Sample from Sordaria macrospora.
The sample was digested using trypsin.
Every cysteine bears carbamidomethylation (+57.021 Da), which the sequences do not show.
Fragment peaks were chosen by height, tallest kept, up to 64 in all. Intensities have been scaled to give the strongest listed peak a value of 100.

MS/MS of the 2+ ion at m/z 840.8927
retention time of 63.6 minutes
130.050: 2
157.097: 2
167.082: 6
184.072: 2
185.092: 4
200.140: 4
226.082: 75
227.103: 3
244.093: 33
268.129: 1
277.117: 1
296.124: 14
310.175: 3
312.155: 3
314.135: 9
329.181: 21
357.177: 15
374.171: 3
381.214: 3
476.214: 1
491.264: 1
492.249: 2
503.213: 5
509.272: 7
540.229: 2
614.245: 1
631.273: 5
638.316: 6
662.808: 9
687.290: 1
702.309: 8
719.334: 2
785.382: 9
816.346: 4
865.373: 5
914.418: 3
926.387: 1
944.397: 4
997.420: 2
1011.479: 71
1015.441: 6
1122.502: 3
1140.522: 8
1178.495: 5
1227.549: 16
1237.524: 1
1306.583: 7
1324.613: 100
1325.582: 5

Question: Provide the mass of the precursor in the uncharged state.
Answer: 1679.771 Da; that is (m/z − 1.00728) times 2.

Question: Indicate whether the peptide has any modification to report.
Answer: Yes. Mods: acetylation on the N-terminus.

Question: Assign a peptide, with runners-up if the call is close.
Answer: (+42.01)-SNLPSEPEFEQAYK 0.99

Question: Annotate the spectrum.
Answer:
310.175 y2
381.214 y3
509.272 y4
638.316 y5
785.382 y6
914.418 y7
1011.479 y8
1140.522 y9
1227.549 y10
1324.613 y11
662.808 y11²⁺
130.050 b1
244.093 b2
357.177 b3
491.264 y4-H2O
492.249 y4-NH3
1122.502 y9-H2O
1306.583 y11-H2O
226.082 b2-H2O
329.181 a3
157.097 int PS-CO
167.082 int PS-H2O
185.092 int PS
227.103 int EP
277.117 int EF
296.124 int PSE-H2O
314.135 int PSE
374.171 int PEF
476.214 int FEQA
503.213 int EPEF
540.229 int PSEPE
631.273 int PEFEQ
702.309 int PEFEQA

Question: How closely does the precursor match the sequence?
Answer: Theoretical m/z 840.8912; mass error +1.8 ppm.